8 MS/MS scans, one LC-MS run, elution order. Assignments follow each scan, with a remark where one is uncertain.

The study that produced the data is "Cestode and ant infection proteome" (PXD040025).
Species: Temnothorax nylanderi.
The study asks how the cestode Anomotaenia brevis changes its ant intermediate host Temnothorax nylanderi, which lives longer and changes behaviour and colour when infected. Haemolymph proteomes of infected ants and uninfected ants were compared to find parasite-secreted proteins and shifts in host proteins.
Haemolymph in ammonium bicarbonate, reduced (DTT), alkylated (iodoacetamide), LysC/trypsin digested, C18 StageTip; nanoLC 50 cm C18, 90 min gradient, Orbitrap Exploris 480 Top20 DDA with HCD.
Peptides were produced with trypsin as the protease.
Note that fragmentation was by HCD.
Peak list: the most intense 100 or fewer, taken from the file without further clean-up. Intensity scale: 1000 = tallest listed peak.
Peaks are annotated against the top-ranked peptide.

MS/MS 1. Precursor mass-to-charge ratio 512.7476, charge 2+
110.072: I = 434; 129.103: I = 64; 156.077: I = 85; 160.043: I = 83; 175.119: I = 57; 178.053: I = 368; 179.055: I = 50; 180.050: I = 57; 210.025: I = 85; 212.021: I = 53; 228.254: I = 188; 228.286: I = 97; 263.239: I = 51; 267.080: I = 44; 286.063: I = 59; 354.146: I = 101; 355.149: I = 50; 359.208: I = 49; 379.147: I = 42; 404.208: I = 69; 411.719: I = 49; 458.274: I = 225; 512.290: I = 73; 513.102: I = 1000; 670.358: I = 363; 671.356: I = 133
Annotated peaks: Imm-H 110.072, y1 175.119, b3 354.146, b3 M+1 355.149, y3 359.208, y7++ 404.208, y4 458.274, y6 670.358, y6 M+1 671.356
Top candidate: TDHPDVPSR as its M+1 isotope
Confidence in the match: secure
Bonds covered: 5 of 8
Neutral mass: 1023.481 Da (M+1 peak)

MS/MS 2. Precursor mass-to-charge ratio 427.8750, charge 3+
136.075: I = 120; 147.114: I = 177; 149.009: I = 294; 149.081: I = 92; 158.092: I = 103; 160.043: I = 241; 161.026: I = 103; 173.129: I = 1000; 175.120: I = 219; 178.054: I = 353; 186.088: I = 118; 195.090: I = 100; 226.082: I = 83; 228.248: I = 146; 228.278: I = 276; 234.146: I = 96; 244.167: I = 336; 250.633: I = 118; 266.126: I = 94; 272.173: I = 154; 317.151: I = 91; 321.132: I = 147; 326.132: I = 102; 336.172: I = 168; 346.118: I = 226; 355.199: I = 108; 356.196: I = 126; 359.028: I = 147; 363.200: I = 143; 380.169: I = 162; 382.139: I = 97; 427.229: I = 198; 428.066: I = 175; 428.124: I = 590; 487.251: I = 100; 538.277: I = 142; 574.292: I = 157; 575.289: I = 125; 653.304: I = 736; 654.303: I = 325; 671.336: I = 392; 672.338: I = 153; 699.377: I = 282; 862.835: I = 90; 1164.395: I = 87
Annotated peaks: y1 147.114, a2 158.092, b2 186.088, b3-NH3 226.082, y2 244.167, internal AGH 266.126, internal GHM 326.132, y6++ 336.172, y3-NH3 355.199, b4 380.169, y4 487.251, y5 574.292, y6 671.336, y6 M+1 672.338
Top candidate: NAGHMVPSDQPK as its M+1 isotope
Confidence in the match: secure
Bonds covered: 7 of 11
Neutral mass: 1280.603 Da (M+1 peak)

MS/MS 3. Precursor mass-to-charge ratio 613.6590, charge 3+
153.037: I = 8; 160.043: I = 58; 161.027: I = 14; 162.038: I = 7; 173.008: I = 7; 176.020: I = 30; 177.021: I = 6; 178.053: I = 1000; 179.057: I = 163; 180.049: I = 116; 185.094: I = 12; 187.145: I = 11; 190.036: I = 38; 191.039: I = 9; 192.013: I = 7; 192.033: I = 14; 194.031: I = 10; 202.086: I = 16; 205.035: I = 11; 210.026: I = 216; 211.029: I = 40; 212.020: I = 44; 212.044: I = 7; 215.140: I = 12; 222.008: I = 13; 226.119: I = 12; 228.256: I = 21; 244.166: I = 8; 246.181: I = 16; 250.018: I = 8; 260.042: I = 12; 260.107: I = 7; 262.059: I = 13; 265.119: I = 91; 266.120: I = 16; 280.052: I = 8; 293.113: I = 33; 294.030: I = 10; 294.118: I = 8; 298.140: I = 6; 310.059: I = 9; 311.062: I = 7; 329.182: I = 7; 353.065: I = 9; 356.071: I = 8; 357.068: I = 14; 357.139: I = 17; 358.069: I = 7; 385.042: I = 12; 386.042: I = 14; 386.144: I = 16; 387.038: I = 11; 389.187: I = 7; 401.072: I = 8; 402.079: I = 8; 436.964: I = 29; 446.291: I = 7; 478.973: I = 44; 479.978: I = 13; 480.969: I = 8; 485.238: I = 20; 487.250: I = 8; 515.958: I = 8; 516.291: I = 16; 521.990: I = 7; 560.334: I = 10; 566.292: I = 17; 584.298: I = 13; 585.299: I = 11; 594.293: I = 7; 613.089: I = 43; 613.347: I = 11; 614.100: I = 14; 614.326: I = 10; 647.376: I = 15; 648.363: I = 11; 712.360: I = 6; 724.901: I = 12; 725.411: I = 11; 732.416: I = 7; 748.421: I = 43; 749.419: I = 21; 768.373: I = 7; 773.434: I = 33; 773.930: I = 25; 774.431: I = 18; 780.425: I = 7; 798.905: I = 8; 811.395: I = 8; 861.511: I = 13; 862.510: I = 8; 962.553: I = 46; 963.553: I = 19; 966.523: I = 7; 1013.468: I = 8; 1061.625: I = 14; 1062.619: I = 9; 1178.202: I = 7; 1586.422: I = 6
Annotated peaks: y4-NH3++ 215.140, y2 246.181, a2 265.119, a2 M+1 266.120, b2 293.113, b2 M+1 294.118, y15+++ 515.958, y15+++ M+1 516.291, y5 560.334, y6 647.376, y14++ 724.901, y7 748.421, y7 M+1 749.419, y15++ 773.434, y15++ M+1 773.930, y15++ M+2 774.431, y8 861.511, y8 M+1 862.510, y9 962.553, y9 M+1 963.553, y10 1061.625, y10 M+1 1062.619
Top candidate: YEPSGDKVTITSNSIVK as its M+1 isotope
Confidence in the match: probable
Bonds covered: 9 of 16
Neutral mass: 1837.955 Da (M+1 peak)

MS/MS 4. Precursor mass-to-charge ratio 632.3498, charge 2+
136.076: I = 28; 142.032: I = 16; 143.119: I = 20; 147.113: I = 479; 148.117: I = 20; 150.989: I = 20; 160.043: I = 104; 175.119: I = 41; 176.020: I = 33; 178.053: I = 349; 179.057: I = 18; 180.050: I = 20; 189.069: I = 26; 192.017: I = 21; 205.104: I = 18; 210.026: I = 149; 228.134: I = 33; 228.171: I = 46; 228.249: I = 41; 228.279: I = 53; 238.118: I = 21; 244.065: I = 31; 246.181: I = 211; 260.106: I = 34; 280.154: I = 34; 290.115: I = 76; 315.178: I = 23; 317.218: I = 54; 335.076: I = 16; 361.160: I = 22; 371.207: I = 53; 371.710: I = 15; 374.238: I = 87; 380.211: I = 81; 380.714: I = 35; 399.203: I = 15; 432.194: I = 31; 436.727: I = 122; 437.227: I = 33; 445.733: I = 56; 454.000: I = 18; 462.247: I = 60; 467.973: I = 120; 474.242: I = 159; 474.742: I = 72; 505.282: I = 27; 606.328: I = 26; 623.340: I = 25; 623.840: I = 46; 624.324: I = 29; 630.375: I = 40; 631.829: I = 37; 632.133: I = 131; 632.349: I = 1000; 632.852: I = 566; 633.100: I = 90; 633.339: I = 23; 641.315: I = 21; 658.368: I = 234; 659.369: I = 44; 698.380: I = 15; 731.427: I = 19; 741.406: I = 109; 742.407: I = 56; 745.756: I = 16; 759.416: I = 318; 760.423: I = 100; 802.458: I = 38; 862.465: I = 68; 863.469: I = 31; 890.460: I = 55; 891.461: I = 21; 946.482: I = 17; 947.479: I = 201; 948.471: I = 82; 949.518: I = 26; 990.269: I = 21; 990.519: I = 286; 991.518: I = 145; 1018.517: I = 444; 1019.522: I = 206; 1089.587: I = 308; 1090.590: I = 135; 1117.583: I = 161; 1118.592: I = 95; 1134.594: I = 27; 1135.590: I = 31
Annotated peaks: y1 147.113, y1 M+1 148.117, internal MG 189.069, internal GAV 228.134, y2-H2O 228.171, y2 246.181, internal MGA 260.106, internal TMG 290.115, b2 315.178, y3 317.218, b6-H2O++ 371.207, b6-H2O++ M+1 371.710, y4 374.238, b6++ 380.211, b6++ M+1 380.714, b7-H2O++ 436.727, b7-H2O++ M+1 437.227, b7++ 445.733, b3 462.247, b8++ 474.242, b8++ M+1 474.742, y5 505.282, y6 606.328, parent-H2O++ 623.340, parent-NH3++ 623.840, a5 630.375, parent++ 632.349, parent++ M+1 632.852, b5 658.368, b5 M+1 659.369, b6-H2O 741.406, b6-H2O M+1 742.407, b6 759.416, b6 M+1 760.423, y8 802.458, a7 862.465, a7 M+1 863.469, b7 890.460, b7 M+1 891.461, b8 947.479, y9 949.518, a9 990.519, a9 M+1 991.518, b9 1018.517, b9 M+1 1019.522, a10 1089.587, a10 M+1 1090.590, b10 1117.583, b10 M+1 1118.592
Top candidate: [Carbamidomethyl]-RTFPVTMGAVK
Confidence in the match: uncertain
Neutral mass: 1262.685 Da

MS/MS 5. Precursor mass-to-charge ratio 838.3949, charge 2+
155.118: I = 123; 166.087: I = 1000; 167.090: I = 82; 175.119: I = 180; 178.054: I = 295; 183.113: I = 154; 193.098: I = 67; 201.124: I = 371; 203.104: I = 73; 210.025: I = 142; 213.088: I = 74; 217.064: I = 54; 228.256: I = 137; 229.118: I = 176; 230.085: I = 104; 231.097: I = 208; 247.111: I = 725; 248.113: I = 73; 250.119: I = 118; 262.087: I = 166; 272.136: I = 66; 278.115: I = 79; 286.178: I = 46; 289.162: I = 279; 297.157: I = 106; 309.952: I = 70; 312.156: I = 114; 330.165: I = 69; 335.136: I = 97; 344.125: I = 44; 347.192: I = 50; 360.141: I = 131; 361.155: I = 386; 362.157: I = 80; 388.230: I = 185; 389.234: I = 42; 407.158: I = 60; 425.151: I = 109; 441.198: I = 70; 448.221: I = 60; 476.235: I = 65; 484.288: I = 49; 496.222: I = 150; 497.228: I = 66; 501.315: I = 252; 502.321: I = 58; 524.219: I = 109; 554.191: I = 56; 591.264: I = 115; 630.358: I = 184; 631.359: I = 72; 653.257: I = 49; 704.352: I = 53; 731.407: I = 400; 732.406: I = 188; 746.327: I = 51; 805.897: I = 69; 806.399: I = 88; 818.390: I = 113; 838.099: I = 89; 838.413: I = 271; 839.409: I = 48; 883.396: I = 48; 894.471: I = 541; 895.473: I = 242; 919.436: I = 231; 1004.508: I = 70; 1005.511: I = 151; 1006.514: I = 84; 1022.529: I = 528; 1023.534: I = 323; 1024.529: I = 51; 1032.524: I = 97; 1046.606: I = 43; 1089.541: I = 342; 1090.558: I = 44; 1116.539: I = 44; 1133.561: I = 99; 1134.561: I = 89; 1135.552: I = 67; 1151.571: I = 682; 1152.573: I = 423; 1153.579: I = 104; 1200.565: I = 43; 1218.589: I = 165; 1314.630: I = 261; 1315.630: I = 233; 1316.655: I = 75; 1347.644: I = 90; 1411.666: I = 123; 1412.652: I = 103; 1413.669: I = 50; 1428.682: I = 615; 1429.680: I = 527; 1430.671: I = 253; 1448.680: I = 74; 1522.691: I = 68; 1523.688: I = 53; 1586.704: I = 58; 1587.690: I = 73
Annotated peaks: y1 175.119, b2-CH4SO 183.113, internal TE-CO 203.104, internal TE-H2O 213.088, internal TE 231.097, b2 247.111, b2 M+1 248.113, internal NY-CO 250.119, internal M[Oxidation]N 262.087, y2-NH3 272.136, internal NY 278.115, y2 289.162, b3-CH4SO 297.157, b3-NH3 344.125, b3 361.155, b3 M+1 362.157, y3 388.230, y3 M+1 389.234, internal NYE 407.158, internal M[Oxidation]NY 425.151, y4-NH3 484.288, a4 496.222, a4 M+1 497.228, y4 501.315, y4 M+1 502.321, b4 524.219, internal M[Oxidation]NYE 554.191, y5 630.358, y5 M+1 631.359, b5 653.257, y6 731.407, y6 M+1 732.406, parent-CH4SO++ 805.897, parent-CH4SO++ M+1 806.399, y7 894.471, y7 M+1 895.473, y8-NH3 1005.511, y8-NH3 M+1 1006.514, y8 1022.529, y8 M+1 1023.534, y8 M+2 1024.529, y9-H2O 1133.561, y9-H2O M+1 1134.561, y9 1151.571, y9 M+1 1152.573, y9 M+2 1153.579, y10 1314.630, y10 M+1 1315.630, y11 1428.682, y11 M+1 1429.680, y11 M+2 1430.671
Top candidate: VM[Oxidation]NYEQYTELVNR as its M+1 isotope
Confidence in the match: secure
Bonds covered: 11 of 12
Neutral mass: 1674.775 Da (M+1 peak)

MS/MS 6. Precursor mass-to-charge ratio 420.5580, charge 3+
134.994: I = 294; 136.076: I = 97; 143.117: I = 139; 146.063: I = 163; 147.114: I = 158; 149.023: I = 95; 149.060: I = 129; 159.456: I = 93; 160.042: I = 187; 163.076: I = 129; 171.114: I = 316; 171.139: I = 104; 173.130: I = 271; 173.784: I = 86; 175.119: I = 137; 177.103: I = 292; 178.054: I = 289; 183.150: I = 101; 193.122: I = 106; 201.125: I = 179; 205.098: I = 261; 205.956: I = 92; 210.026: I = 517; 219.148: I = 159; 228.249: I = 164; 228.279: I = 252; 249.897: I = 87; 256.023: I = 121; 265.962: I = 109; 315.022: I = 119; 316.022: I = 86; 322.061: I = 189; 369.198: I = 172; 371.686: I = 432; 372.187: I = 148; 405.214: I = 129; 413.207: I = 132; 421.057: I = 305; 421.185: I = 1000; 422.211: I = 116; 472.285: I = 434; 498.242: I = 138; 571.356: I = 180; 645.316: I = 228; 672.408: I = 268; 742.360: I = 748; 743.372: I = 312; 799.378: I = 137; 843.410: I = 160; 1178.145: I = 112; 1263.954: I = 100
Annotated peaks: a2 143.117, b2 171.114, y1 175.119, y2 369.198, y5++ 371.686, y5++ M+1 372.187, internal GFVT 405.214, y6-H2O++ 413.207, y6++ 422.211, y3 498.242, y4 645.316, y5 742.360, y6 843.410
Top candidate: IGFVTPFEH[Carbamidomethyl]R
Confidence in the match: favoured
Neutral mass: 1258.652 Da

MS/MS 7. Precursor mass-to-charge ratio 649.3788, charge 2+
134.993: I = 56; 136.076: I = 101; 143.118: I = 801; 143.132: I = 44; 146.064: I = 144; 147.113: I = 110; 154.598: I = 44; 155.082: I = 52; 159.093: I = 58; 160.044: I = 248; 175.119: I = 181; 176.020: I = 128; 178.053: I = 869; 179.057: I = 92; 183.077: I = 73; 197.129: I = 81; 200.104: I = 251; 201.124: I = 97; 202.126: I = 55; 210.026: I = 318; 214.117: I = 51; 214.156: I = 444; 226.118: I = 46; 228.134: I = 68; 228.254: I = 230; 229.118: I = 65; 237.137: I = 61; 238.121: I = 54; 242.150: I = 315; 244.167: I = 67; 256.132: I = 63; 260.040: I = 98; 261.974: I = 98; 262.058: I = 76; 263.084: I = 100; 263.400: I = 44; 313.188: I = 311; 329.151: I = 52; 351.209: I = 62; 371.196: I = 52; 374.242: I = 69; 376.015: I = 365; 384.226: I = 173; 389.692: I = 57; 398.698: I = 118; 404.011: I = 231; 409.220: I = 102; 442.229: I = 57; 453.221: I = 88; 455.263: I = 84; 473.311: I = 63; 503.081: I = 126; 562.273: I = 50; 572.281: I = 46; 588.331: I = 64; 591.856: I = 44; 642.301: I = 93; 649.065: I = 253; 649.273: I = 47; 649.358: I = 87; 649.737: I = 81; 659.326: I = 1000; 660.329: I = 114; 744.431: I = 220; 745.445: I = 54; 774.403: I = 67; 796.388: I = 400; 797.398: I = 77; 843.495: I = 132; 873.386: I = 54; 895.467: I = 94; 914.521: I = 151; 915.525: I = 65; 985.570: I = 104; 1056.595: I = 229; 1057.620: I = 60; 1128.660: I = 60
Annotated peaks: a1 143.118, y1 147.113, internal AAA 214.117, a2 214.156, internal AVG 228.134, b2 242.150, b3 313.188, internal VGVD 371.196, y3 374.242, b4 384.226, internal DVNL 442.229, b5 455.263, y4 473.311, y5 588.331, y7 744.431, y8 843.495, y9 914.521, y9 M+1 915.525, y10 985.570, y11 1056.595
Top candidate: [Carbamidomethyl]-LAAAAVGVDVNLK
Confidence in the match: favoured
Neutral mass: 1296.743 Da

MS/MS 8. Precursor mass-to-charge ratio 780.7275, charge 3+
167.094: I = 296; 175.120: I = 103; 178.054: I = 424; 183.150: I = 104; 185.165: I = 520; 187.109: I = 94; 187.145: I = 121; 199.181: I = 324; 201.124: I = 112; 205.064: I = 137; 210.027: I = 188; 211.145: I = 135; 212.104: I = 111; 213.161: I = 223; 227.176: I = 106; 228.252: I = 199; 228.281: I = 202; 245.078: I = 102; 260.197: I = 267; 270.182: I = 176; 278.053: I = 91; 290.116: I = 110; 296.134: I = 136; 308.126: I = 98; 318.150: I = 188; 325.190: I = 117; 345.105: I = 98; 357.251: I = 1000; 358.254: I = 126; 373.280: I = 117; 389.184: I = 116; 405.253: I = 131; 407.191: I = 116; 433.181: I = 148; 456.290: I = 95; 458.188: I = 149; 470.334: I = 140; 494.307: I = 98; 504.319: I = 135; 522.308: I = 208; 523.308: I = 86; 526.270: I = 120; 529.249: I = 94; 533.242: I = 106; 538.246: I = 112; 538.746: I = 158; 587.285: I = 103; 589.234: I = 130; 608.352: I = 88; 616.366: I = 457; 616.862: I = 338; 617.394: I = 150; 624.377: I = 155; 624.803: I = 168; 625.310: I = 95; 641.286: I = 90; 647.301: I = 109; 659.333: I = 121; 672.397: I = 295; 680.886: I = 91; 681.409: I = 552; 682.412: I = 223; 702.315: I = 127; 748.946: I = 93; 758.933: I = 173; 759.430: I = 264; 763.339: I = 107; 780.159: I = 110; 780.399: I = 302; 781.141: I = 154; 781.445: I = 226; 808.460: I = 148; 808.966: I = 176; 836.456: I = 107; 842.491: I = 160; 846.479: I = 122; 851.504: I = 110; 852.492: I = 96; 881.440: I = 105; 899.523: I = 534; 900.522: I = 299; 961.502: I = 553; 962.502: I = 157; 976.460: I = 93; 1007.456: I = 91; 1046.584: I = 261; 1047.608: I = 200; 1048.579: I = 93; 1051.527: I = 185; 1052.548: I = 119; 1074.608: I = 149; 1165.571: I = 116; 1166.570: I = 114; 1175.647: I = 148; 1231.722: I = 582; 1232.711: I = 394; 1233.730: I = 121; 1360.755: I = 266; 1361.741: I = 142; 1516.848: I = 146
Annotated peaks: b2 205.064, y2 260.197, b3 318.150, y3 357.251, y3 M+1 358.254, b4 433.181, y4 470.334, b10-H2O++ 538.246, b10-NH3++ 538.746, b6-NH3 641.286, b12++ 647.301, y6 672.397, parent+++ 780.399, y8 842.491, y17-NH3++ 881.440, y9 899.523, y9 M+1 900.522, y10 1046.584, y11 1175.647
Top candidate: M[Oxidation]GLDKPFSNSAEFGGISDIPLK as its M+1 isotope
Confidence in the match: secure
Bonds covered: 11 of 21
Neutral mass: 2339.161 Da (M+1 peak)